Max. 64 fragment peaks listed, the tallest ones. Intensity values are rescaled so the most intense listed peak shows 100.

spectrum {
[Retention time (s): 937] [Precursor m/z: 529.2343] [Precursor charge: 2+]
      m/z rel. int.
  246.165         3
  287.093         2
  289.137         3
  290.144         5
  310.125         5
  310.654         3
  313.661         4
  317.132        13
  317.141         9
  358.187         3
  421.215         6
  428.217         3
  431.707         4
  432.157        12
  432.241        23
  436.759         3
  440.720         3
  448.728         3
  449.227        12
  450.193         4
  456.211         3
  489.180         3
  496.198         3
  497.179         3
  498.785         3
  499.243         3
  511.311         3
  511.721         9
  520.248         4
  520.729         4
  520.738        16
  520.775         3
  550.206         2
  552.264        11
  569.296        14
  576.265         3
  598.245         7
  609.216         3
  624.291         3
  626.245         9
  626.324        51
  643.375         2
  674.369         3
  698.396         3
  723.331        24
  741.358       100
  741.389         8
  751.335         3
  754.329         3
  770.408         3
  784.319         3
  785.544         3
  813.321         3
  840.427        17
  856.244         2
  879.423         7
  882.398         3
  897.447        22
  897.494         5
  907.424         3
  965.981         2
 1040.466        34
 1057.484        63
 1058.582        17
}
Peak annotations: 289.14 (a3), 313.66 (y5++), 317.13 (b3), 432.16 (b4), 432.24 (y3), 440.72 (y8-NH3++), 449.23 (y8++), 489.18 (b5), 496.20 (DGHW internal), 520.73 (p-NH3++), 552.26 (y4-NH3), 569.30 (y4), 598.25 (a6), 626.25 (b6), 626.32 (y5), 723.33 (y6-H2O), 741.36 (y6), 840.43 (y7), 879.42 (y8-H2O), 897.45 (y8), 1057.48 (p)
Likeliest peptide: C(+57.02)GVDGHWAR
Match probability: 99%
Calculated monoisotopic mass: 1056.4559 Da
Error: -1.8 ppm
Share of listed intensity explained: 66%
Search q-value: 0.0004
Specificity: one end was not made by the enzyme
Residues the ladder does not order: W7-R9

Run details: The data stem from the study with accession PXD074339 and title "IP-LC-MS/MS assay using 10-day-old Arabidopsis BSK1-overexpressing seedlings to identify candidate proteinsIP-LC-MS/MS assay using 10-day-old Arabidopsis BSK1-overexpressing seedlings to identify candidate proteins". The sample was taken from Arabidopsis thaliana. Conditions of this sample: material: seedlings; time: 10 days; extract: anti-GFP immunoprecipitation. Digestion: trypsin. The fragmentation method was CID, and the measurements were made on timsTOF Pro.